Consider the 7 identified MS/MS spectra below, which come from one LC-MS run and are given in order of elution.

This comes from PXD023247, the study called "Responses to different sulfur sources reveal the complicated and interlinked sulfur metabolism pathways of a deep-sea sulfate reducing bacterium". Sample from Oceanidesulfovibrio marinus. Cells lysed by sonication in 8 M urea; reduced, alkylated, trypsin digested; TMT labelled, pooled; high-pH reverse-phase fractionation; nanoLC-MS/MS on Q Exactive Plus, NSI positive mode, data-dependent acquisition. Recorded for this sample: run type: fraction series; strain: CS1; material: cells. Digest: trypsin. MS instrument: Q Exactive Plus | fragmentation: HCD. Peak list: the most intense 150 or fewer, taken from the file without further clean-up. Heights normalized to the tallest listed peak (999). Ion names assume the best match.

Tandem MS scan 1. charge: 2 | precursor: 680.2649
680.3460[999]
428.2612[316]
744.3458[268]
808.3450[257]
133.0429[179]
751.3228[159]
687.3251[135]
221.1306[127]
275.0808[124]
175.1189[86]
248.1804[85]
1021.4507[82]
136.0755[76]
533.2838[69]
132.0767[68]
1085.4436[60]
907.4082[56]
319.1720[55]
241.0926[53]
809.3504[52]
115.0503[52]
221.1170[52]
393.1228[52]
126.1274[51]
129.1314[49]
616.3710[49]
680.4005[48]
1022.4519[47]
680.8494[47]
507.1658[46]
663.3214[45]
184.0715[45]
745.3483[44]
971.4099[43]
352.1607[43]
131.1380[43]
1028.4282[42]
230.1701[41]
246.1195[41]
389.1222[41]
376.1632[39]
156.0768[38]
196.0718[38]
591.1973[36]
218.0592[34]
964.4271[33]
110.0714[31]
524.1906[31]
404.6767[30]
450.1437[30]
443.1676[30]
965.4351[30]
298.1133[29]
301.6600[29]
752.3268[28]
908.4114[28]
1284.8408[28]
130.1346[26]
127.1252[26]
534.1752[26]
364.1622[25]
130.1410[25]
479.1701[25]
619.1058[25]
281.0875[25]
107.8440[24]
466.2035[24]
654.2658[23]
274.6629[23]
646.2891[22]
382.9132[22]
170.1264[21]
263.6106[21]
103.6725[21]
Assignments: 175.1189 -> y1 | 319.1720 -> y3 | 466.2035 -> y4 | 654.2658 -> y6 | 751.3228 -> y7 | 376.1632 -> y7(2+) | 808.3450 -> y8 | 404.6767 -> y8(2+) | 971.4099 -> y9 | 1028.4282 -> y10 | 1085.4436 -> y11 | 115.0503 -> b2 | 275.0808 -> b3 | 389.1222 -> b5 | 687.3251 -> y7-64 | 744.3458 -> y8-64 | 907.4082 -> y9-64 | 964.4271 -> y10-64 | 1021.4507 -> y11-64 | 534.1752 -> b6-18 | 591.1973 -> b7-18 | 393.1228 -> internal-GMM(ox)G | 133.0429 -> immonium C(cam) | 136.0755 -> immonium Y | 126.1274 -> tag reporter | 127.1252 -> tag reporter | 129.1314 -> tag reporter | 130.1346 -> tag reporter | 130.1410 -> tag reporter | 131.1380 -> tag reporter | 745.3483 -> y8-64+i | 752.3268 -> y7+i | 809.3504 -> y8+i | 908.4114 -> y9-64+i | 965.4351 -> y10-64+i | 1022.4519 -> y11-64+i
First choice: GGC(cam)GGYGPGMM(ox)GSR
ID confidence: 85%
Also possible: GGC(cam)GGYGPGM(ox)MGSR, 10%
Positional isomers that this scan does not fully resolve.

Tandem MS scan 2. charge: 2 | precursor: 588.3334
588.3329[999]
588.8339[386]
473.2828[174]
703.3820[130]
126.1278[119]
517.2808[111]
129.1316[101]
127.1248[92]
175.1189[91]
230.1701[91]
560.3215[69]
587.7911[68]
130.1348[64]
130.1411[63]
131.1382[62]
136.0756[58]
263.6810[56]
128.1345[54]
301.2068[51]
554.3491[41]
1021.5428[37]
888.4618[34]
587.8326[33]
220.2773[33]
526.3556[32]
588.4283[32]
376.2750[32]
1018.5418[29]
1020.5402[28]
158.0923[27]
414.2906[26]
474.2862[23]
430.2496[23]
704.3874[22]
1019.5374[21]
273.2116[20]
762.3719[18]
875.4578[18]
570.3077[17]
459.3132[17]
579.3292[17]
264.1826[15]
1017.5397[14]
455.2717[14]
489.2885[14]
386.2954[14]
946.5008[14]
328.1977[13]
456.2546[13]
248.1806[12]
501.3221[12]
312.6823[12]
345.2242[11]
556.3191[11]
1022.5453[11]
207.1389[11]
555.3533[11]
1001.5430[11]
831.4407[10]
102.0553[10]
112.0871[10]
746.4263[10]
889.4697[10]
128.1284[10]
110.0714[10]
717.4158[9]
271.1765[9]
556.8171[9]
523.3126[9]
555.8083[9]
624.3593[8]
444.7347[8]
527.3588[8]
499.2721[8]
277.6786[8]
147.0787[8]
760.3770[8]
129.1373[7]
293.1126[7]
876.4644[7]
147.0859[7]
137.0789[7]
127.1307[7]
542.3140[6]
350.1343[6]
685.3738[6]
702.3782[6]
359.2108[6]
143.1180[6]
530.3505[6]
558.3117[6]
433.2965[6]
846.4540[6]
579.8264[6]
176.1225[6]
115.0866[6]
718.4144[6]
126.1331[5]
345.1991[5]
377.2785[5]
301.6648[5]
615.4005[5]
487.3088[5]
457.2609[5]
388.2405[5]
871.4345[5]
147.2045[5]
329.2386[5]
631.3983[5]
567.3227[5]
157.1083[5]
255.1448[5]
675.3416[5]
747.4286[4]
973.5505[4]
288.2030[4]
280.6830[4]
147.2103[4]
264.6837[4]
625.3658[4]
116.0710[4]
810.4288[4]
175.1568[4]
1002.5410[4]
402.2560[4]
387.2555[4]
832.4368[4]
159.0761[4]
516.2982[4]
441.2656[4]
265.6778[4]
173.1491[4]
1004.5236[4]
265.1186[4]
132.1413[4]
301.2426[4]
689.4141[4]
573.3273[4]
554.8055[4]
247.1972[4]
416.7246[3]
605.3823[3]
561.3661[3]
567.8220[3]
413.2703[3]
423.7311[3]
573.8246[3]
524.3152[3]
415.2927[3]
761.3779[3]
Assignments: 175.1189 -> y1 | 288.2030 -> y2 | 345.2242 -> y3 | 473.2828 -> y4 | 675.3416 -> y6 | 762.3719 -> y7 | 875.4578 -> y8 | 301.2068 -> b1 | 414.2906 -> b2 | 501.3221 -> b3 | 703.3820 -> b5 | 831.4407 -> b6 | 888.4618 -> b7 | 1001.5430 -> b8 | 157.1083 -> y1-18 | 158.0923 -> y1-17 | 271.1765 -> y2-17 | 328.1977 -> y3-17 | 455.2717 -> y4-18 | 456.2546 -> y4-17 | 685.3738 -> b5-18 | 871.4345 -> b7-17 | 273.2116 -> a1 | 386.2954 -> a2 | 973.5505 -> a8 | 579.3292 -> precursor-18(2+) | 588.3329 -> precursor(2+) | 112.0871 -> immonium R-17 | 230.1701 -> intact tag | 126.1278 -> tag reporter | 126.1331 -> tag reporter | 127.1248 -> tag reporter | 127.1307 -> tag reporter | 128.1284 -> tag reporter | 128.1345 -> tag reporter | 129.1316 -> tag reporter | 129.1373 -> tag reporter | 130.1348 -> tag reporter | 130.1411 -> tag reporter | 131.1382 -> tag reporter | 132.1413 -> tag reporter+i | 176.1225 -> y1+i | 415.2927 -> b2+i | 457.2609 -> y4-17+i | 474.2862 -> y4+i | 579.8264 -> precursor-18(2+)+i | 588.8339 -> precursor(2+)+i | 704.3874 -> b5+i | 832.4368 -> b6+i | 876.4644 -> y8+i | 889.4697 -> b7+i | 1002.5410 -> b8+i
First choice: (tmt)-AISSDQGIR
ID confidence: 99%
Also possible: none close

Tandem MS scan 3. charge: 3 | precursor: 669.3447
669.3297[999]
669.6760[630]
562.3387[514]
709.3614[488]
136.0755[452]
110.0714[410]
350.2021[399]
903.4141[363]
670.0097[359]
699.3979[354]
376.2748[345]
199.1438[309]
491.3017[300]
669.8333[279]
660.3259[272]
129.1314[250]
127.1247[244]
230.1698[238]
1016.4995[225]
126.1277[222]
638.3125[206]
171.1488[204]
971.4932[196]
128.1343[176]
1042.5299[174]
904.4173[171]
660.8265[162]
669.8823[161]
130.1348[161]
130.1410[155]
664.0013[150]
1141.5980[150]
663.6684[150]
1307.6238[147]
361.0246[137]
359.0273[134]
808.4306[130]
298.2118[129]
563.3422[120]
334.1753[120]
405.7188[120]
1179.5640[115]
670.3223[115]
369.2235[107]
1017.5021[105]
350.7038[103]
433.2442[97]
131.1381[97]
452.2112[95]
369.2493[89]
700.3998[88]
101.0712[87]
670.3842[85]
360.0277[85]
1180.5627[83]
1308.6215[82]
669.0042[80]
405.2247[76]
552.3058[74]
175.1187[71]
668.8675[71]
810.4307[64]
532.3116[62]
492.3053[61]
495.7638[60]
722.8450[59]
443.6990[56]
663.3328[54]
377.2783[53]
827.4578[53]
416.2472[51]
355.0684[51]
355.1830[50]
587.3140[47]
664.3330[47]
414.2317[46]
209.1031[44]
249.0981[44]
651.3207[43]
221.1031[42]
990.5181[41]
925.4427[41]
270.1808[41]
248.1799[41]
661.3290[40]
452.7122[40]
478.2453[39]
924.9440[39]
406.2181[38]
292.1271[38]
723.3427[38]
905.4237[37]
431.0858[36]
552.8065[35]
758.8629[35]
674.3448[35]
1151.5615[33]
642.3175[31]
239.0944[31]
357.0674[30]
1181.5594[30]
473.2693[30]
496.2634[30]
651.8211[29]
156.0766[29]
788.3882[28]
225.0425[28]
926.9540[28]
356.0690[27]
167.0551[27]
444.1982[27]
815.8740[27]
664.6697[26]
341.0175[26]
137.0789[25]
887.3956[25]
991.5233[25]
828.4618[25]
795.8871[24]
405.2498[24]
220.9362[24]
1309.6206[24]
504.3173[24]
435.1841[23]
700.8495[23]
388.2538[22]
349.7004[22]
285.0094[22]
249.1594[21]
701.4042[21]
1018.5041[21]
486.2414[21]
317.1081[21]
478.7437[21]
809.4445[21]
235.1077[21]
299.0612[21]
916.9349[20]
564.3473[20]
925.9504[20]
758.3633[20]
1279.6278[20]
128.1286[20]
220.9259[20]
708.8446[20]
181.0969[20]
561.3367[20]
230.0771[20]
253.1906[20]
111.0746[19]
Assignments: 376.2748 -> y1 | 491.3017 -> y2 | 562.3387 -> y3 | 699.3979 -> y4 | 350.2021 -> y4(2+) | 827.4578 -> y5 | 414.2317 -> y5(2+) | 990.5181 -> y6 | 495.7638 -> y6(2+) | 552.3058 -> y7(2+) | 795.8871 -> y12(2+) | 416.2472 -> b1 | 473.2693 -> b2 | 587.3140 -> b3 | 674.3448 -> b4 | 788.3882 -> b5 | 903.4141 -> b6 | 1016.4995 -> b7 | 1179.5640 -> b8 | 1307.6238 -> b9 | 722.8450 -> b10(2+) | 758.3633 -> b11(2+) | 815.8740 -> b12(2+) | 809.4445 -> y5-18 | 810.4307 -> y5-17 | 405.2247 -> y5-18(2+) | 405.7188 -> y5-17(2+) | 758.8629 -> y11-17(2+) | 388.2538 -> a1 | 1151.5615 -> a8 | 1279.6278 -> a9 | 663.3328 -> precursor-18(3+) | 663.6684 -> precursor-17(3+) | 209.1031 -> internal-HA | 230.0771 -> internal-ND | 292.1271 -> internal-YQ | 317.1081 -> internal-SND | 101.0712 -> immonium Q | 110.0714 -> immonium H | 136.0755 -> immonium Y | 230.1698 -> intact tag | 126.1277 -> tag reporter | 127.1247 -> tag reporter | 128.1286 -> tag reporter | 128.1343 -> tag reporter | 129.1314 -> tag reporter | 130.1348 -> tag reporter | 130.1410 -> tag reporter | 131.1381 -> tag reporter | 111.0746 -> immonium H+i | 137.0789 -> immonium Y+i | 350.7038 -> y4(2+)+i | 377.2783 -> y1+i | 406.2181 -> y5-17(2+)+i | 492.3053 -> y2+i | 496.2634 -> y6(2+)+i | 552.8065 -> y7(2+)+i | 563.3422 -> y3+i | 564.3473 -> y3+2i | 664.0013 -> precursor-17(3+)+i | 664.3330 -> precursor-17(3+)+2i | 664.6697 -> precursor-17(3+)+3i | 700.3998 -> y4+i | 701.4042 -> y4+2i | 723.3427 -> b10(2+)+i | 828.4618 -> y5+i | 904.4173 -> b6+i | 905.4237 -> b6+2i | 991.5233 -> y6+i | 1017.5021 -> b7+i | 1018.5041 -> b7+2i | 1180.5627 -> b8+i | 1181.5594 -> b8+2i | 1308.6215 -> b9+i | 1309.6206 -> b9+2i
First choice: (tmt)-WGNSNDLYQHADK(tmt)
ID confidence: 99%
Also possible: none close

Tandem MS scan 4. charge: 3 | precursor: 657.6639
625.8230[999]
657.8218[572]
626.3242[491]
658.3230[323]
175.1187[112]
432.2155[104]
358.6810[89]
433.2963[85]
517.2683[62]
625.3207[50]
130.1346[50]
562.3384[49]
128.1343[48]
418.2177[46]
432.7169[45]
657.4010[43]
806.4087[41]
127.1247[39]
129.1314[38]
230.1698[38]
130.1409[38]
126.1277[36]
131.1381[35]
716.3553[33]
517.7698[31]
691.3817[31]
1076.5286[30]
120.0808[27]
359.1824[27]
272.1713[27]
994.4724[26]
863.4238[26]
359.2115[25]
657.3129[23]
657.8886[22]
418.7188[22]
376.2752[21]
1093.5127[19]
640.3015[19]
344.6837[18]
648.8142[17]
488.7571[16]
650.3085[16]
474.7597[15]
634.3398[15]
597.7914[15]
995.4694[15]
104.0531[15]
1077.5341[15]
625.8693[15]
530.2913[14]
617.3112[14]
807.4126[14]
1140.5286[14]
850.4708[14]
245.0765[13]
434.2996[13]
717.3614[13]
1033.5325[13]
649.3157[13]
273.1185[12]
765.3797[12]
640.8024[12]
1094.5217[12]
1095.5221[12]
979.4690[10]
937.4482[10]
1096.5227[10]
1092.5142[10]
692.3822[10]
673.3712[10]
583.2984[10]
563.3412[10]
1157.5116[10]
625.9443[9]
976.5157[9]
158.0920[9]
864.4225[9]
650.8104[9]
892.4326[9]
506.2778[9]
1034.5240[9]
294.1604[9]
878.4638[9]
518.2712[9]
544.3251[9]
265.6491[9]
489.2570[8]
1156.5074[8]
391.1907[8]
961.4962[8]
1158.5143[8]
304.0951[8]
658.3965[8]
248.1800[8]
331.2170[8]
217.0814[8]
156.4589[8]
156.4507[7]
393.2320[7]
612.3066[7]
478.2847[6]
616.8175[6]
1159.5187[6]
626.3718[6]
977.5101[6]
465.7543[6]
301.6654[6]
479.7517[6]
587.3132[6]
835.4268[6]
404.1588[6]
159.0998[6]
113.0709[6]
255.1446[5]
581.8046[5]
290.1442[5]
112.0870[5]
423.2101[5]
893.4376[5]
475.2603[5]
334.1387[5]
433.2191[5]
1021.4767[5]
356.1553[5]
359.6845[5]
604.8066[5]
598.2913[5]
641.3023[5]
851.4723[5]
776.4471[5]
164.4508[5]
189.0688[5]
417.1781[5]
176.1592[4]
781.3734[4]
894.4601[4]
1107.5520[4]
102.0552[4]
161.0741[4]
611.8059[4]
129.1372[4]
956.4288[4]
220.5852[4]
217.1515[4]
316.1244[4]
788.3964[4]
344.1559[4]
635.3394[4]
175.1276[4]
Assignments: 376.2752 -> y1 | 433.2963 -> y2 | 217.1515 -> y2(2+) | 562.3384 -> y3 | 691.3817 -> y4 | 806.4087 -> y5 | 937.4482 -> y6 | 994.4724 -> y7 | 1107.5520 -> y8 | 393.2320 -> b1 | 530.2913 -> b2 | 265.6491 -> b2(2+) | 587.3132 -> b3 | 294.1604 -> b3(2+) | 716.3553 -> b4 | 358.6810 -> b4(2+) | 863.4238 -> b5 | 432.2155 -> b5(2+) | 976.5157 -> b6 | 488.7571 -> b6(2+) | 1033.5325 -> b7 | 517.2683 -> b7(2+) | 640.3015 -> b9(2+) | 544.3251 -> y3-18 | 673.3712 -> y4-18 | 788.3964 -> y5-18 | 423.2101 -> b5-18(2+) | 479.7517 -> b6-18(2+) | 835.4268 -> a5 | 304.0951 -> internal-GMD | 334.1387 -> internal-GEF | 417.1781 -> internal-LGMD | 102.0552 -> immonium E | 104.0531 -> immonium M | 120.0808 -> immonium F | 230.1698 -> intact tag | 126.1277 -> tag reporter | 127.1247 -> tag reporter | 128.1343 -> tag reporter | 129.1314 -> tag reporter | 129.1372 -> tag reporter | 130.1346 -> tag reporter | 130.1409 -> tag reporter | 131.1381 -> tag reporter | 359.1824 -> b4(2+)+i | 359.6845 -> b4(2+)+2i | 432.7169 -> b5(2+)+i | 433.2191 -> b5(2+)+2i | 434.2996 -> y2+i | 489.2570 -> b6(2+)+i | 517.7698 -> b7(2+)+i | 518.2712 -> b7(2+)+2i | 563.3412 -> y3+i | 640.8024 -> b9(2+)+i | 641.3023 -> b9(2+)+2i | 692.3822 -> y4+i | 717.3614 -> b4+i | 807.4126 -> y5+i | 864.4225 -> b5+i | 995.4694 -> y7+i
First choice: (tmt)-YHGEFLGMDEEGK(tmt) as its M+1 isotope
ID confidence: 99%
Also possible: none close

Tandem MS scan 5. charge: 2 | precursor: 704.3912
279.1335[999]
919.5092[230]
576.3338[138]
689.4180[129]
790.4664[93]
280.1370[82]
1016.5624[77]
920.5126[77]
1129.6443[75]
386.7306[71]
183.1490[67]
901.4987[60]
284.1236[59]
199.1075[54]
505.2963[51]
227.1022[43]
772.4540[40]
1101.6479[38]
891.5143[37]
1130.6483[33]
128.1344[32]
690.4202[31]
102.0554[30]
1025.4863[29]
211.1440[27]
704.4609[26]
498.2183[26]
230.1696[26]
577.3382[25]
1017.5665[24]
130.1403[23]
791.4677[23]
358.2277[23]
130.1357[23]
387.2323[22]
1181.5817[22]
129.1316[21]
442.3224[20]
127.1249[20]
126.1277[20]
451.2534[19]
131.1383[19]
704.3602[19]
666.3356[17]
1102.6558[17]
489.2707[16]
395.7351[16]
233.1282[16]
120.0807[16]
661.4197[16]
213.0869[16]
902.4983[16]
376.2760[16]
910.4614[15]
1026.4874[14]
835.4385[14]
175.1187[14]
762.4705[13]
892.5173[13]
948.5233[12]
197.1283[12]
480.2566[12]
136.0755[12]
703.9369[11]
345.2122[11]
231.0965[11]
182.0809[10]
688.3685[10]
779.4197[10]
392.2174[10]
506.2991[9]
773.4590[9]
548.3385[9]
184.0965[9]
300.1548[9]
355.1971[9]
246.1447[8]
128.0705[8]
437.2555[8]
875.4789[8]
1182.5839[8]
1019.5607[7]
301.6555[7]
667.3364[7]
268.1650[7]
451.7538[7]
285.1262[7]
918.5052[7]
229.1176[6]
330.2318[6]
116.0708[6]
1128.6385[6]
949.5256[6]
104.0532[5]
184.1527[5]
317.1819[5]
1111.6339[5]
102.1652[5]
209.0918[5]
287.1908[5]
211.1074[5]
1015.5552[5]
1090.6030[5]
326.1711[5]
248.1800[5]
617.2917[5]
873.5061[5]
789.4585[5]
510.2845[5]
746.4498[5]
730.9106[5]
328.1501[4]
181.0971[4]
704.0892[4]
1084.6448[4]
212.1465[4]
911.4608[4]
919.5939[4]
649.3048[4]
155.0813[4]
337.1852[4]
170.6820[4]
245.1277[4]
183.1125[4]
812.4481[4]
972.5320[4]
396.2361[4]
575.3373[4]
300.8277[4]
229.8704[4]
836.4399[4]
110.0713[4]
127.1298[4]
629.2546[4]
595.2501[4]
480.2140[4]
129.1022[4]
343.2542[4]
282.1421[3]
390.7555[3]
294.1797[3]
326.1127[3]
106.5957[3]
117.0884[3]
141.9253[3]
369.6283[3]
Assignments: 182.0809 -> y1 | 279.1335 -> y2 | 392.2174 -> y3 | 489.2707 -> y4 | 287.1908 -> b1 | 358.2277 -> b2 | 505.2963 -> b3 | 576.3338 -> b4 | 689.4180 -> b5 | 790.4664 -> b6 | 919.5092 -> b7 | 1016.5624 -> b8 | 1129.6443 -> b9 | 772.4540 -> b6-18 | 901.4987 -> b7-18 | 1111.6339 -> b9-18 | 330.2318 -> a2 | 548.3385 -> a4 | 661.4197 -> a5 | 762.4705 -> a6 | 891.5143 -> a7 | 1101.6479 -> a9 | 183.1490 -> internal-PL-28 | 199.1075 -> internal-EP-28 | 209.0918 -> internal-EP-18 | 211.1440 -> internal-PL | 213.0869 -> internal-TE-18 | 227.1022 -> internal-EP | 231.0965 -> internal-TE | 328.1501 -> internal-TEP | 102.0554 -> immonium E | 120.0807 -> immonium F | 136.0755 -> immonium Y | 230.1696 -> intact tag | 126.1277 -> tag reporter | 127.1249 -> tag reporter | 127.1298 -> tag reporter | 128.1344 -> tag reporter | 129.1316 -> tag reporter | 130.1357 -> tag reporter | 130.1403 -> tag reporter | 131.1383 -> tag reporter | 184.1527 -> internal-PL-28+i | 212.1465 -> internal-PL+i | 280.1370 -> y2+i | 506.2991 -> b3+i | 577.3382 -> b4+i | 690.4202 -> b5+i | 773.4590 -> b6-18+i | 791.4677 -> b6+i | 892.5173 -> a7+i | 902.4983 -> b7-18+i | 920.5126 -> b7+i | 1017.5665 -> b8+i | 1102.6558 -> a9+i | 1130.6483 -> b9+i
First choice: (tmt)-GAFALTEPLPY
ID confidence: 99%
Also possible: none close

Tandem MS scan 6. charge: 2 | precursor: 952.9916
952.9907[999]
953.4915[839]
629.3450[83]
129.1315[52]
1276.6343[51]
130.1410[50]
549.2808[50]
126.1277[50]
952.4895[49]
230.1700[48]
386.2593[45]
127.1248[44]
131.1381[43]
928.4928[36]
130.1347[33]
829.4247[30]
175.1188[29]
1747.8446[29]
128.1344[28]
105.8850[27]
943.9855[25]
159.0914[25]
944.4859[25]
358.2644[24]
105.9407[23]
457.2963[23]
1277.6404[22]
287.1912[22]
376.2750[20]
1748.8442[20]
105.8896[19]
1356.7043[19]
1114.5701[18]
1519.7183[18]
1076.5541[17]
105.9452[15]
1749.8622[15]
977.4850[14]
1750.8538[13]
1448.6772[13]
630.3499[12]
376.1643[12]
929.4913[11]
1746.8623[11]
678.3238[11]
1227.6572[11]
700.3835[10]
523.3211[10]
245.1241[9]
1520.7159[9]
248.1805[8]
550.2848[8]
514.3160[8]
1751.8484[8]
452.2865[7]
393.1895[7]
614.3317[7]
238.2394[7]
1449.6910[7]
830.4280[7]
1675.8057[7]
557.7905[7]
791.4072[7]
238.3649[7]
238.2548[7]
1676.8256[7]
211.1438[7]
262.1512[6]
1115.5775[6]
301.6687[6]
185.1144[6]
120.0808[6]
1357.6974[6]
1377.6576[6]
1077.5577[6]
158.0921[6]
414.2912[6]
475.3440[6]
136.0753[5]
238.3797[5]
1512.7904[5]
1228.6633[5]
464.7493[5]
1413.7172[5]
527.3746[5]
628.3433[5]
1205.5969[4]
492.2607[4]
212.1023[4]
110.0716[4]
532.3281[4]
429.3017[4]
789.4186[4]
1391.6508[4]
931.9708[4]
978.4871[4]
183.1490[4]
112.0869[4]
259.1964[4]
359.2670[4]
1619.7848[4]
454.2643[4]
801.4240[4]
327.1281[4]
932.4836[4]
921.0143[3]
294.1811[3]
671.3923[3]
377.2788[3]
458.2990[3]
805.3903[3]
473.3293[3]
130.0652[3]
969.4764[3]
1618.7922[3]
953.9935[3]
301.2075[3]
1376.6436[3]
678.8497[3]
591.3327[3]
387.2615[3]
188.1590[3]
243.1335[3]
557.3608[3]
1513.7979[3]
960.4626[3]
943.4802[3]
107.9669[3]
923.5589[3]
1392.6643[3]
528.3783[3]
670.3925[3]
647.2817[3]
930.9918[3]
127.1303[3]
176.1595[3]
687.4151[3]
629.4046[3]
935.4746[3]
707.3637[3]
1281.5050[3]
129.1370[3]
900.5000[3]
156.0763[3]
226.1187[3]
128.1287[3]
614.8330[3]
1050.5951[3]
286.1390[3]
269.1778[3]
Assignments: 175.1188 -> y1 | 262.1512 -> y2 | 393.1895 -> y3 | 492.2607 -> y4 | 549.2808 -> y5 | 678.3238 -> y6 | 791.4072 -> y7 | 977.4850 -> y8 | 1076.5541 -> y9 | 1205.5969 -> y10 | 1276.6343 -> y11 | 1391.6508 -> y12 | 1448.6772 -> y13 | 1519.7183 -> y14 | 1618.7922 -> y15 | 287.1912 -> b1 | 386.2593 -> b2 | 457.2963 -> b3 | 514.3160 -> b4 | 629.3450 -> b5 | 700.3835 -> b6 | 829.4247 -> b7 | 928.4928 -> b8 | 1114.5701 -> b9 | 1227.6572 -> b10 | 1356.7043 -> b11 | 1413.7172 -> b12 | 1512.7904 -> b13 | 158.0921 -> y1-17 | 245.1241 -> y2-17 | 376.1643 -> y3-17 | 960.4626 -> y8-17 | 259.1964 -> a1 | 358.2644 -> a2 | 429.3017 -> a3 | 801.4240 -> a7 | 900.5000 -> a8 | 943.9855 -> precursor-18(2+) | 952.9907 -> precursor(2+) | 243.1335 -> internal-LE | 286.1390 -> internal-EGV | 112.0869 -> immonium R-17 | 159.0914 -> immonium W | 230.1700 -> intact tag | 126.1277 -> tag reporter | 127.1248 -> tag reporter | 127.1303 -> tag reporter | 128.1287 -> tag reporter | 128.1344 -> tag reporter | 129.1315 -> tag reporter | 129.1370 -> tag reporter | 130.1347 -> tag reporter | 130.1410 -> tag reporter | 131.1381 -> tag reporter | 359.2670 -> a2+i | 387.2615 -> b2+i | 458.2990 -> b3+i | 550.2848 -> y5+i | 630.3499 -> b5+i | 830.4280 -> b7+i | 929.4913 -> b8+i | 944.4859 -> precursor-18(2+)+i | 953.4915 -> precursor(2+)+i | 953.9935 -> precursor(2+)+2i | 978.4871 -> y8+i | 1077.5577 -> y9+i | 1115.5775 -> b9+i | 1228.6633 -> b10+i | 1277.6404 -> y11+i | 1357.6974 -> b11+i | 1392.6643 -> y12+i | 1449.6910 -> y13+i | 1513.7979 -> b13+i | 1520.7159 -> y14+i | 1619.7848 -> y15+i
First choice: (tmt)-GVAGDAEVWLEGVMSR
ID confidence: 99%
Also possible: none close

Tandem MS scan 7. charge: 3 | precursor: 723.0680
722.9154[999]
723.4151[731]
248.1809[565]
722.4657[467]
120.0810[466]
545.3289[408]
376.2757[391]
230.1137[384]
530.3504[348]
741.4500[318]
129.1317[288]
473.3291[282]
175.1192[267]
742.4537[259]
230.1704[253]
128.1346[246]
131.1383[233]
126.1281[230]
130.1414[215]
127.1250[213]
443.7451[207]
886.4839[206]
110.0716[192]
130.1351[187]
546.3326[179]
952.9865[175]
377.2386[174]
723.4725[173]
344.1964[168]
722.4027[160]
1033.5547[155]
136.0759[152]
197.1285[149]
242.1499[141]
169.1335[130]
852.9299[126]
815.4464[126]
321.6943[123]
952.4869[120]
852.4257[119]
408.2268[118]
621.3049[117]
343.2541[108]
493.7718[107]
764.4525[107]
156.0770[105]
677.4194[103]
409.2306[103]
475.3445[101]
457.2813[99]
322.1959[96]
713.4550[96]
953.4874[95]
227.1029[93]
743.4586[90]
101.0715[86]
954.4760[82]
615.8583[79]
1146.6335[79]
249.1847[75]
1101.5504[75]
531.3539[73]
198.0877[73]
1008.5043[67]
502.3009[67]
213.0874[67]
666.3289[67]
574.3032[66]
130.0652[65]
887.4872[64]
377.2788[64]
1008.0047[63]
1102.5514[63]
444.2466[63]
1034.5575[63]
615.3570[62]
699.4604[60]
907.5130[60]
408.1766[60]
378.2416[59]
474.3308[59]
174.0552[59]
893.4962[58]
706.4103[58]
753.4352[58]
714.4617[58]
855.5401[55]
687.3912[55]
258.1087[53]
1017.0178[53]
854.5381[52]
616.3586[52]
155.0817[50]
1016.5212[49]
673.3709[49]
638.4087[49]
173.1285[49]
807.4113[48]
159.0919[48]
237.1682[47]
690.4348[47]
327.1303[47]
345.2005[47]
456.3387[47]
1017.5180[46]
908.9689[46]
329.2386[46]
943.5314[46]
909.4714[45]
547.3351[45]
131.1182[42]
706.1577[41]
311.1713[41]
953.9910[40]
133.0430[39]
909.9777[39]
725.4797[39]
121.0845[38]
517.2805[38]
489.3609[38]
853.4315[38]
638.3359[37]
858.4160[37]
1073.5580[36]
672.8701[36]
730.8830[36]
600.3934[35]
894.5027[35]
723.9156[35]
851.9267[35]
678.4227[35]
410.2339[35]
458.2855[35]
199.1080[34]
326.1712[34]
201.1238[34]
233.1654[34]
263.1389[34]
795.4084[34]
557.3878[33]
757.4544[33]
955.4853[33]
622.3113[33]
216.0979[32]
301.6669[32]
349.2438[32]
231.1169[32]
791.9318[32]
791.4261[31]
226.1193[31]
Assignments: 376.2757 -> y1 | 473.3291 -> y2 | 237.1682 -> y2(2+) | 530.3504 -> y3 | 677.4194 -> y4 | 764.4525 -> y5 | 893.4962 -> y6 | 574.3032 -> b3 | 687.3912 -> b4 | 815.4464 -> b5 | 886.4839 -> b6 | 1033.5547 -> b7 | 1146.6335 -> b8 | 1016.5212 -> b7-17 | 101.0715 -> immonium Q | 120.0810 -> immonium F | 230.1704 -> intact tag | 126.1281 -> tag reporter | 127.1250 -> tag reporter | 128.1346 -> tag reporter | 129.1317 -> tag reporter | 130.1351 -> tag reporter | 130.1414 -> tag reporter | 131.1383 -> tag reporter | 121.0845 -> immonium F+i | 377.2788 -> y1+i | 474.3308 -> y2+i | 531.3539 -> y3+i | 678.4227 -> y4+i | 887.4872 -> b6+i | 894.5027 -> y6+i | 1017.5180 -> b7-17+i | 1034.5575 -> b7+i
First choice: (tmt)-TN(deam)QLQAFLQESFGPK(tmt)
ID confidence: 85%
Also possible: (tmt)-TNQ(deam)LQAFLQESFGPK(tmt), 10%
Positional isomers that this scan does not fully resolve.